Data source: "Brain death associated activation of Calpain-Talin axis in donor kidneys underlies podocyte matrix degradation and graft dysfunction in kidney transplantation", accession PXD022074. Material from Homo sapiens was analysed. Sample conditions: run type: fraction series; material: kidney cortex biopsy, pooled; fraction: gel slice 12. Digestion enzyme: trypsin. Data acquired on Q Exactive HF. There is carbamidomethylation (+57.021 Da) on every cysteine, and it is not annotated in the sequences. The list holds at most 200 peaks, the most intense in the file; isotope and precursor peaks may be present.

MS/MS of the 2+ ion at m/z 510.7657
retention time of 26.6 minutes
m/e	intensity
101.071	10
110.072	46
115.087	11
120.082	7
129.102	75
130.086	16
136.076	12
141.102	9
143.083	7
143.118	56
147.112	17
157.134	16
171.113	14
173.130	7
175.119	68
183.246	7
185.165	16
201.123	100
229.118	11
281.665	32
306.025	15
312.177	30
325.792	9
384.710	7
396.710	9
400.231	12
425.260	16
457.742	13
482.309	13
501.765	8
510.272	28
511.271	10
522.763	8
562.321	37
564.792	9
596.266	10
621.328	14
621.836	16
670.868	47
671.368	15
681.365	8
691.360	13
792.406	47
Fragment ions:
Imm-H	110.072
y1	175.119
a2	201.123
b2	229.118
y4++	281.665
y2	312.177
y6++	396.710
y3	425.260
parent-H2O++	501.765
y4	562.321
b5	596.266
y5	691.360
y6	792.406
Best hit: DLTEHLHR
ID confidence: 99%
PTMs: none; Elemental formula: C43H69N15O14; Precursor mass error: +2.0 ppm; Bond coverage: 6 of 7; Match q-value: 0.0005; Measured neutral mass: 1019.517 Da; Order taken from the database: D1-L2